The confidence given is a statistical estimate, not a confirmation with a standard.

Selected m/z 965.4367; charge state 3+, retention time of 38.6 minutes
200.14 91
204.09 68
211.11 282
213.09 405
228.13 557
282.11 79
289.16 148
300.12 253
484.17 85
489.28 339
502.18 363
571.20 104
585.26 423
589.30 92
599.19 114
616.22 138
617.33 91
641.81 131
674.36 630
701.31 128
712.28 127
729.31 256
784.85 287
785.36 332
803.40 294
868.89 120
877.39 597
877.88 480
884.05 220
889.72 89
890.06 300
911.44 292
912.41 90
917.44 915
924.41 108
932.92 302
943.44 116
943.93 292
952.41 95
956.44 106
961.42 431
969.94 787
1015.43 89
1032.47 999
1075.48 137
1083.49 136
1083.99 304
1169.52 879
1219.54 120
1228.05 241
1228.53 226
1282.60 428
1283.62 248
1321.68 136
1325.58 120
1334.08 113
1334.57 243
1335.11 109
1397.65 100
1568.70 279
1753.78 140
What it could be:
- LNPDSSDNLGQGQGNDLHDNEGQSLNR	almost certain
Elemental formula: C114H180N40O49; Monoisotopic mass: 2893.2823 Da; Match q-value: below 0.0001
Identified fragments:
y_2	289.16
y_4	489.28
y_5	617.33
y_6	674.36
y_7	803.40
y_8	917.44
y_9	1032.47
y_10	1169.52
y_10(2+)	585.26
y_11	1282.60
y_11(2+)	641.81
y_12	1397.65
y_14	1568.70
y_14(2+)	784.85
y_16	1753.78
y_16(2+)	877.39
y_18(2+)	969.94
y_20(2+)	1083.49
y_23(2+)	1228.05
y_25(2+)	1334.08
y_25(3+)	889.72
b_2	228.13
b_7	729.31
b_9	956.44
y_9-17	1015.43
y_16-17(2+)	868.89
y_17-17(2+)	932.92
y_18-17(2+)	961.42
y_23-17(2+)	1219.54
y_25-17(2+)	1325.58
b_2-17	211.11
b_7-17	712.28
a_2	200.14
a_7	701.31
int PD	213.09
int PDS-18	282.11
int PDS	300.12
int PDSSD	502.18
int PDSSDN	616.22
y_14(2+) M+1	785.36
y_20(2+) M+1	1083.99
y_25(2+) M+1	1334.57

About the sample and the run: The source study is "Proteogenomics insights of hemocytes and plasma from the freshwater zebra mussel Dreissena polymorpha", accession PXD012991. Taxon: Dreissena polymorpha. enzyme=trypsin. Instrument | Q Exactive.